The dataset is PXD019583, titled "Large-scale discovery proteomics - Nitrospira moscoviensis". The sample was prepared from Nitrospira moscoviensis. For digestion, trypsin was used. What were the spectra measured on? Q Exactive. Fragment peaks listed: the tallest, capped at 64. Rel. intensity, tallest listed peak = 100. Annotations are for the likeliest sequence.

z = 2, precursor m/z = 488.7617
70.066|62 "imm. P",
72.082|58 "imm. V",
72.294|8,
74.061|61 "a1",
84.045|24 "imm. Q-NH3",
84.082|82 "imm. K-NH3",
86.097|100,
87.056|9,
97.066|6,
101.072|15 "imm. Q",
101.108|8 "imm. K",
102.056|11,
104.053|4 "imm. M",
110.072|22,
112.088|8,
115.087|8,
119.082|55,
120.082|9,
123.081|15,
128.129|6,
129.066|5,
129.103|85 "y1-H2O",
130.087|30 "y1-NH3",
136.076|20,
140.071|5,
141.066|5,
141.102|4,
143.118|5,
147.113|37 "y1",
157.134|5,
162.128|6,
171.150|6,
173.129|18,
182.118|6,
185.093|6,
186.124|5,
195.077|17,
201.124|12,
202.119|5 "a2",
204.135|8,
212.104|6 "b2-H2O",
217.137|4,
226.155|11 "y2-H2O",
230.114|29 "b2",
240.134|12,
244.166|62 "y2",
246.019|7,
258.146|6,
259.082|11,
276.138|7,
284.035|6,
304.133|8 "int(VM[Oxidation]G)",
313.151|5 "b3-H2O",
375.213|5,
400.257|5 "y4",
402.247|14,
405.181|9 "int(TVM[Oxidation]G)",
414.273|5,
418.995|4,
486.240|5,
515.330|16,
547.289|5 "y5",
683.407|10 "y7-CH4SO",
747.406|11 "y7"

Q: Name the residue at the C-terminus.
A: Residue: lysine (K).

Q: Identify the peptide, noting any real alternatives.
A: TQTVM[Oxidation]GVPK [near certain, 99%]

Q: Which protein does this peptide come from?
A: Putative NiFe hydrogenase small subunit (hupS, A0A088NA13), residues 279 to 287.

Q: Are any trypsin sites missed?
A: Missed cleavages: none.

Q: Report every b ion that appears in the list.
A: b2.